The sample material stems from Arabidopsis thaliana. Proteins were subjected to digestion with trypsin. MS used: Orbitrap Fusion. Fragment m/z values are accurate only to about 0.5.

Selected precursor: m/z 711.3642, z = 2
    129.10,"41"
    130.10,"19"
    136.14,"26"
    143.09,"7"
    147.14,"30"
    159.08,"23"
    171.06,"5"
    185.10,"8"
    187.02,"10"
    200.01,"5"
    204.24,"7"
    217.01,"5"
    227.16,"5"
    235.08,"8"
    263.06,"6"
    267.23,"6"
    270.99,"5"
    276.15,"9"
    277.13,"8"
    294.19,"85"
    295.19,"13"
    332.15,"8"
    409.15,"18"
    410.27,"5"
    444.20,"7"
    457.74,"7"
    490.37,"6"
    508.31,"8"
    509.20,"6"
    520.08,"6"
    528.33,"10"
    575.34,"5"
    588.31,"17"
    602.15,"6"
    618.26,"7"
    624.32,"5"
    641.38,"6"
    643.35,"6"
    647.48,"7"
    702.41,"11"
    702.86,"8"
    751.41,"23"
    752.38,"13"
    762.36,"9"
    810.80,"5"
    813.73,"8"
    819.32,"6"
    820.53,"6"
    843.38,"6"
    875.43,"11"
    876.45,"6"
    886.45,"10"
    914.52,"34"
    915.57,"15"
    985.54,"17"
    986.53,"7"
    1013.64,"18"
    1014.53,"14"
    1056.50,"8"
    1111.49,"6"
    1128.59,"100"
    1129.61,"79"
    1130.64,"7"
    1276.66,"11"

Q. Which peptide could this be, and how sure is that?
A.
1. NRFGLYYVDFK: 99%

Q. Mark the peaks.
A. 147.14 is y1 +K, 294.19 is y2 +F, 409.15 is y3 +D, 508.31 is y4 +V, 588.31 is b5, 751.41 is b6 +Y, 914.52 is b7 +Y, 457.74 is b7++, 1013.64 is b8 +V, 1128.59 is b9 +D, 129.10 is y1-H2O, 276.15 is y2-H2O, 490.37 is y4-H2O, 1111.49 is b9-NH3, 886.45 is a7, 985.54 is a8, 702.41 is prec-H2O++, 136.14 is imm Y, 410.27 is y3 iso1, 752.38 is b6 iso1, 915.57 is b7 iso1, 1014.53 is b8 iso1, 1129.61 is b9 iso1

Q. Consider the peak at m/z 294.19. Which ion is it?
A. m/z 294.19 is labelled y2, which refers to the last 2 residues (FK), charge 1+.

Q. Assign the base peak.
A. The peak at m/z 1128.59 is assigned to b9, which represents the first 9 residues (NRFGLYYVD), charge 1+.

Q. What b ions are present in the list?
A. b5, b6, b7, b8 and b9.

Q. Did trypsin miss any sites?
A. The peptide has 1, after R2.